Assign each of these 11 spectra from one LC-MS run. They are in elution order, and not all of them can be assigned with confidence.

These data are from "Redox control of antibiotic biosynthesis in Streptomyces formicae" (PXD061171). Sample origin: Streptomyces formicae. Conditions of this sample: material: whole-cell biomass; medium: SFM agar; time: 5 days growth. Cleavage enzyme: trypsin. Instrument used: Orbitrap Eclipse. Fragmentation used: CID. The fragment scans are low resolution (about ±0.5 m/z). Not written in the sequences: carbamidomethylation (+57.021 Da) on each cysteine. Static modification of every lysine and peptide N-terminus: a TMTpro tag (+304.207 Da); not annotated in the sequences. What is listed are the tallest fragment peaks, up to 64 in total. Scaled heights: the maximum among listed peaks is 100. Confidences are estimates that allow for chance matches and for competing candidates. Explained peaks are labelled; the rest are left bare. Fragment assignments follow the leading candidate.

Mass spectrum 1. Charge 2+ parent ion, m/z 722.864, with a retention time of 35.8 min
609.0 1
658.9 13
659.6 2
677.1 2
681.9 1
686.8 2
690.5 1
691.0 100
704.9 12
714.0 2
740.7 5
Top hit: GM[Oxidation]GSLGAM[Oxidation]QTR
Certainty: tentative
Not ruled out: nothing close

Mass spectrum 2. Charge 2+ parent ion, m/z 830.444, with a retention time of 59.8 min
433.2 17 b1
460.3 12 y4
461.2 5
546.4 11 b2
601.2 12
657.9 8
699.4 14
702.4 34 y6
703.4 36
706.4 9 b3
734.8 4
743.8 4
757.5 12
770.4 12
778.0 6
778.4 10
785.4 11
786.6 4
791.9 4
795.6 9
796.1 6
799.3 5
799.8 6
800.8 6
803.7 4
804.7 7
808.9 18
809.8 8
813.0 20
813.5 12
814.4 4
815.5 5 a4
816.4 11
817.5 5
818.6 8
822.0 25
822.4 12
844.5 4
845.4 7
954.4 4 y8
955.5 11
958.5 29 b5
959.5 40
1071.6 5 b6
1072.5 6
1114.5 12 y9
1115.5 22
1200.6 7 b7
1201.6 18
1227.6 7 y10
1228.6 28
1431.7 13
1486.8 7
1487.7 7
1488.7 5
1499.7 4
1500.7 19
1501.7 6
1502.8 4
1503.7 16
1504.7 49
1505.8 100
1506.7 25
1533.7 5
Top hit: QICHDLELTAR
Certainty: firm
Not ruled out: nothing close
PTMs: only the fixed ones; Elemental formula: C64[13C]7H119N19[15N]2O22S; From protein: Phytanoyl-CoA dioxygenase (KY5_6964c, A0A291QK82); Location: 212-222

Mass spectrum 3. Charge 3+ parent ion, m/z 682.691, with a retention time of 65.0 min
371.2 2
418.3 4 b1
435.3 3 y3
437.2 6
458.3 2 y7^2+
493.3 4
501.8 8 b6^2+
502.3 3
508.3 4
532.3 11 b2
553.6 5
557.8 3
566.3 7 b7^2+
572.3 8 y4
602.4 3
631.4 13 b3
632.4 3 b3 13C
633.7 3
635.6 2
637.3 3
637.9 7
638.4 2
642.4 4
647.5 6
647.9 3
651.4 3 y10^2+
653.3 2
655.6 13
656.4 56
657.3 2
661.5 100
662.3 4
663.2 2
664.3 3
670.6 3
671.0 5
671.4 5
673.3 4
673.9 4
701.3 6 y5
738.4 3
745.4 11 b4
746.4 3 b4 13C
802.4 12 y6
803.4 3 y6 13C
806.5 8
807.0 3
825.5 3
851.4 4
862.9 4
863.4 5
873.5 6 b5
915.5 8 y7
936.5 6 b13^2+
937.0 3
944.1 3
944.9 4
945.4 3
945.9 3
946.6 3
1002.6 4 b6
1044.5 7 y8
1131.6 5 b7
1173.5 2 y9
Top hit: LNVNQEELTEHLM[Oxidation]R
Certainty: firm
Not ruled out: nothing close
PTMs: oxidation on M13; Elemental formula: C80[13C]7H145N23[15N]2O29S; From protein: Trigger factor (tig, A0A291Q7S0); Location: 367-380

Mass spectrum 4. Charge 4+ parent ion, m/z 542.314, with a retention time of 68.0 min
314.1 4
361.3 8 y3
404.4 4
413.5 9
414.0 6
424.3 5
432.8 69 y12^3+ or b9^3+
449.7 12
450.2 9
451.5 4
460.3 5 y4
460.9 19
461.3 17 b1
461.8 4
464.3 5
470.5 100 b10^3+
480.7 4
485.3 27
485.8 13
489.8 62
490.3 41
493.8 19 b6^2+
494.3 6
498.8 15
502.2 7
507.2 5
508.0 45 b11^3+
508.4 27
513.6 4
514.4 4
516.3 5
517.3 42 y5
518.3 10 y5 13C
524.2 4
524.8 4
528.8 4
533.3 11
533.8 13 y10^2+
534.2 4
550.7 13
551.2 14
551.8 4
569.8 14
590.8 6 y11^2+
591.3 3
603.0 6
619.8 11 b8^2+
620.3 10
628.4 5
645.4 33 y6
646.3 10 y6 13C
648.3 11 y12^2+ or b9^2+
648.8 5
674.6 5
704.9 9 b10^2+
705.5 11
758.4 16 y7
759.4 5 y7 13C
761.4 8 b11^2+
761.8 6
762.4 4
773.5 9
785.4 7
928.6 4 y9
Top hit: RLPVTDDHGLLQGVVSR
Certainty: firm
Not ruled out: nothing close
PTMs: only the fixed ones; Elemental formula: C88[13C]7H161N27[15N]2O28; From protein: Inosine-5'-monophosphate dehydrogenase (KY5_7226, A0A291QL94); Location: 120-136

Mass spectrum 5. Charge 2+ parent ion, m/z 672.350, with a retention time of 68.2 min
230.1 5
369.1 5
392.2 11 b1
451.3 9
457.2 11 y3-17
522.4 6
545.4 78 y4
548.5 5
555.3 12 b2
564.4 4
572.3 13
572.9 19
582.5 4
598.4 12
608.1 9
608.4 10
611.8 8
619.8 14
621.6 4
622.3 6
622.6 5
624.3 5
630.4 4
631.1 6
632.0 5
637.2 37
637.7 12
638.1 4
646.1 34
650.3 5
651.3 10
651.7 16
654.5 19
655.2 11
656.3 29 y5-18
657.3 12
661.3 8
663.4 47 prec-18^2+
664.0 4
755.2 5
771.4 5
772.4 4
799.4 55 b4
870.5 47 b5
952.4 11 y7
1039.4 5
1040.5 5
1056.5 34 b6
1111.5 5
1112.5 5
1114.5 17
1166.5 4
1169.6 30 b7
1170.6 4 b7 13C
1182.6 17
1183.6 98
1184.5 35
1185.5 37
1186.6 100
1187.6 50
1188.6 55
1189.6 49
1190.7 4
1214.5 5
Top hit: SYDEAWLR
Certainty: firm
Not ruled out: nothing close
PTMs: only the fixed ones; Elemental formula: C55[13C]7H91N13[15N]2O18; From protein: N-acetyltransferase domain-containing protein (KY5_5240c, A0A291QFC5); Location: 183-190

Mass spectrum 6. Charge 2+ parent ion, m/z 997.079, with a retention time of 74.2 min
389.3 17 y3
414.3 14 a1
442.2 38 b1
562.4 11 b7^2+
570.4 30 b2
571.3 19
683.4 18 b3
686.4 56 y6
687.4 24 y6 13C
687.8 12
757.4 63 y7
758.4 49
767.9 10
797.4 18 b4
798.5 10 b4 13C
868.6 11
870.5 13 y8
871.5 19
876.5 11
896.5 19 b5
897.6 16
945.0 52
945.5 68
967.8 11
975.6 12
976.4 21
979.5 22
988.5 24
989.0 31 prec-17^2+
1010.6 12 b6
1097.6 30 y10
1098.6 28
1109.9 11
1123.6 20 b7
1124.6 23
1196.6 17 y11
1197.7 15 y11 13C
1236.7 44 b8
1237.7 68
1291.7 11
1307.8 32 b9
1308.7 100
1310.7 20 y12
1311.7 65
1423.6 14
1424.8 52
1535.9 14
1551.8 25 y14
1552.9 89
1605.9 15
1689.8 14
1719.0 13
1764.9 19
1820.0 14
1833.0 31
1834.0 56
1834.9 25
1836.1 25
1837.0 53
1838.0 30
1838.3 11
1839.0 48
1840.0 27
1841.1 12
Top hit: HQLNVNLIAPAELTR
Certainty: firm
Not ruled out: nothing close
PTMs: only the fixed ones; Elemental formula: C82[13C]7H150N24[15N]2O25; From protein: L-fuco-beta-pyranose dehydrogenase (KY5_5650, A0A291QGI6); Location: 99-113

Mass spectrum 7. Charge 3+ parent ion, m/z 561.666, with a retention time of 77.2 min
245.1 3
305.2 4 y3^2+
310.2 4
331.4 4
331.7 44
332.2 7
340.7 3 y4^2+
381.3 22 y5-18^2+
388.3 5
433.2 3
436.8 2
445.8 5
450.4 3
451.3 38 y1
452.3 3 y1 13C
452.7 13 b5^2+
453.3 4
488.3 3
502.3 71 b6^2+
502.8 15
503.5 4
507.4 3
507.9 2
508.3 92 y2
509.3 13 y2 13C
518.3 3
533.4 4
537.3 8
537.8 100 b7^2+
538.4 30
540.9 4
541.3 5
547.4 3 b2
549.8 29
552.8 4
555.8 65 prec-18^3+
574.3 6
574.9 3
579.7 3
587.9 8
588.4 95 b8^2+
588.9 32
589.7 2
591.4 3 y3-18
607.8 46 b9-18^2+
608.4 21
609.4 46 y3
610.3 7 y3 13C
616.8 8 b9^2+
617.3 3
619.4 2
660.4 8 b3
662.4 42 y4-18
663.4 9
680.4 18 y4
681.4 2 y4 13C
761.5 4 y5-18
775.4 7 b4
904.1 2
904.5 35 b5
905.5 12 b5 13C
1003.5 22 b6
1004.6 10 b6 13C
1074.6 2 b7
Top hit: ELLDEVATGK
Certainty: firm
Not ruled out: nothing close
PTMs: only the fixed ones; Elemental formula: C62[13C]14H129N13[15N]4O24

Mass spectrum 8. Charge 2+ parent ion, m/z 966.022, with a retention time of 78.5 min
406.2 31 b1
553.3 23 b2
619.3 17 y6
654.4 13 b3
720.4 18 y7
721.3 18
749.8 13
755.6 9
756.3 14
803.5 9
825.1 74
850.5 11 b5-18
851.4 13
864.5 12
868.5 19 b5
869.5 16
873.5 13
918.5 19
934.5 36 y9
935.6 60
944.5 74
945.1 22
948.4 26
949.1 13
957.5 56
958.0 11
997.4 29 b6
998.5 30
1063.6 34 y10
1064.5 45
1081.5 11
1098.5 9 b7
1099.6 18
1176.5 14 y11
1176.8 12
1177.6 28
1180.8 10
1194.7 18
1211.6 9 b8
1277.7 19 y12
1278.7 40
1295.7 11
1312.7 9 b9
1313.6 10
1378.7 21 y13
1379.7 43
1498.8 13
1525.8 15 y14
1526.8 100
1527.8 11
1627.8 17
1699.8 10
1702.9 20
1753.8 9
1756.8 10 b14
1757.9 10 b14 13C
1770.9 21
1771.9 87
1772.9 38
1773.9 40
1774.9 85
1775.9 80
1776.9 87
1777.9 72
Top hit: TFTTIETITNATSAR
Certainty: firm
Not ruled out: nothing close
PTMs: only the fixed ones; Elemental formula: C77[13C]7H140N20[15N]2O29; From protein: Glucose-6-phosphate isomerase (pgi, A0A291Q622); Location: 212-226

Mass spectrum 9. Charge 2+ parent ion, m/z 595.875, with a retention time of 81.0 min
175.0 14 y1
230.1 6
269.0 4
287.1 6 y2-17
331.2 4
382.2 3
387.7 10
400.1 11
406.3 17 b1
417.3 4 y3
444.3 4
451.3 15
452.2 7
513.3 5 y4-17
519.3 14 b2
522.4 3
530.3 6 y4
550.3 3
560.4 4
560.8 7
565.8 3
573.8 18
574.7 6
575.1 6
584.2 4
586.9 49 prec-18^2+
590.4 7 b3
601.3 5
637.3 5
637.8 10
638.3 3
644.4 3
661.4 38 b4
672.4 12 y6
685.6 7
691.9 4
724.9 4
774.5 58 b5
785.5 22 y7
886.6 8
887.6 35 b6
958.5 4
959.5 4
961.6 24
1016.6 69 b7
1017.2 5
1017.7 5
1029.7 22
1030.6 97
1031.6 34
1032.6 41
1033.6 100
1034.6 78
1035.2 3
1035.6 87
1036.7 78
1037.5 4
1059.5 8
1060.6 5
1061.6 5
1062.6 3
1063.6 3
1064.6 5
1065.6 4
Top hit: TIAALLER
Certainty: firm
Not ruled out: nothing close
PTMs: only the fixed ones; Elemental formula: C47[13C]7H96N12[15N]2O15

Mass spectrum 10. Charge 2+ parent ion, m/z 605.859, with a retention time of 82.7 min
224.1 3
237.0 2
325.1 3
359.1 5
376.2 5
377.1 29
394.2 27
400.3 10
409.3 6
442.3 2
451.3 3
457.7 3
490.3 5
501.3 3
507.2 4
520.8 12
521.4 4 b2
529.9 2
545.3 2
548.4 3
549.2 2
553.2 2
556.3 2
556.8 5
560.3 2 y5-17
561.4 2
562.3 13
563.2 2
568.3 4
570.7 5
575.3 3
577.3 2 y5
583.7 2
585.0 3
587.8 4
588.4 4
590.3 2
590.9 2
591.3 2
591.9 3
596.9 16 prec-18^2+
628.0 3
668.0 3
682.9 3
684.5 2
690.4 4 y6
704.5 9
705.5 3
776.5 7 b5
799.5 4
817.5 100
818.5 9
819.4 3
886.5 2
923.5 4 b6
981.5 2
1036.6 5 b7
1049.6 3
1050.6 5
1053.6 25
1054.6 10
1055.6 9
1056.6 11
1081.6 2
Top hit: SELAAFLR
Certainty: good
Not ruled out: nothing close
PTMs: only the fixed ones; Elemental formula: C49[13C]7H92N12[15N]2O15; From protein: DNA-binding protein (KY5_2697, A0A291Q8A4); Location: 34-41

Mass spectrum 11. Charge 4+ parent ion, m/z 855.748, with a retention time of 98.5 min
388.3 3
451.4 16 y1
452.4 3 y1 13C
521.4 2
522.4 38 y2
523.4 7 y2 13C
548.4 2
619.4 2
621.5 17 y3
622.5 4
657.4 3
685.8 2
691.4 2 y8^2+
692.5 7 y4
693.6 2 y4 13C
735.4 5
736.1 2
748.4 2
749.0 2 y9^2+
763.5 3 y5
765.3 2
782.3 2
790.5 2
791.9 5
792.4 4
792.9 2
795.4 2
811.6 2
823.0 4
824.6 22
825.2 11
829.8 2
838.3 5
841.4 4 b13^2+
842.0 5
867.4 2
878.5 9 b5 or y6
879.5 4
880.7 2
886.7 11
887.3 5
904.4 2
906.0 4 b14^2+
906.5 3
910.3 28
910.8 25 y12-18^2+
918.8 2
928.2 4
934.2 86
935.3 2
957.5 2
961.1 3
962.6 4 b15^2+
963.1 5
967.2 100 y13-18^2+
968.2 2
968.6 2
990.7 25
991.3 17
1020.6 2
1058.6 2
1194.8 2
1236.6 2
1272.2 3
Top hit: TM[Oxidation]PDLPPQIGVLVELDKADAAVAK
Certainty: good
Not ruled out: nothing close
PTMs: oxidation on M2; Elemental formula: C135[13C]21H262N30[15N]6O45S; From protein: Elongation factor Ts (tsf, A0A291QGI1); Location: 159-182